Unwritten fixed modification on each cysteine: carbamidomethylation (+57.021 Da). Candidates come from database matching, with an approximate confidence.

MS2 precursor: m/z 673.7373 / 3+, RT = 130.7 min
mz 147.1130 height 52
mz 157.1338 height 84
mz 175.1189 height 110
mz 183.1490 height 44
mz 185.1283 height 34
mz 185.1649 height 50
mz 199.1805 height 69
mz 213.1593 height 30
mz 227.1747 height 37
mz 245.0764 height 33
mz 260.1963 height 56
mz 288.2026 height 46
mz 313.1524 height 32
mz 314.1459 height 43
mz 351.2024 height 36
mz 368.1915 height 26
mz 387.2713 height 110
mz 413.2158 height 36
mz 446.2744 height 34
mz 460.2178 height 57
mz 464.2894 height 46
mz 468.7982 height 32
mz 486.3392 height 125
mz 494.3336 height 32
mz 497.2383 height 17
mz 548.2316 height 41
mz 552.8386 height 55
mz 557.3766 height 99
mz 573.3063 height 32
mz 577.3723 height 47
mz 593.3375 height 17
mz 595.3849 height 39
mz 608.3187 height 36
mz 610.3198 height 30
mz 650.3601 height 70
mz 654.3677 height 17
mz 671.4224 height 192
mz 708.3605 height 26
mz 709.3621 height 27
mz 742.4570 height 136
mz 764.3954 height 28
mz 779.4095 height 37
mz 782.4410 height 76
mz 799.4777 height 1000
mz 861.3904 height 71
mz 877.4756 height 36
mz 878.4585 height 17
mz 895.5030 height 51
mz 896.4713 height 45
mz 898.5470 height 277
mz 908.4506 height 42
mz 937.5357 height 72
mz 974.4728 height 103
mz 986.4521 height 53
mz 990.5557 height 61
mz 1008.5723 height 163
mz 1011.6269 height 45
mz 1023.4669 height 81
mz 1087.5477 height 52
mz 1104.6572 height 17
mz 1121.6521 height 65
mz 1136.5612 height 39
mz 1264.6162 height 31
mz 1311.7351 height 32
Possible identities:
1. ILGPITIGDGALVGANAVVIR, 99%
Formula: C91H159N25O26
Bond coverage: 15 of 20
Species: Bdellovibrio bacteriovorus
Order not shown by the fragments: G3-I5, G8-G10
Peak annotations:
  157.1338 int AL-CO
  175.1189 y1
  185.1283 int AL
  185.1649 int LV-CO
  199.1805 a2
  213.1593 int LV
  227.1747 b2
  288.2026 y2
  314.1459 int GANA
  387.2713 y3
  486.3392 y4
  494.3336 b5
  557.3766 y5
  577.3723 b6-H2O
  595.3849 b6
  671.4224 y6
  742.4570 y7
  799.4777 y8
  898.5470 y9
  937.5357 b10
  990.5557 b11-H2O
  1008.5723 b11
  1011.6269 y10
  1121.6521 b12
  1311.7351 y14

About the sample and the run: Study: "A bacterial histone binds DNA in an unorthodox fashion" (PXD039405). Proteins were digested with trypsin. The data were collected using HCD fragmentation.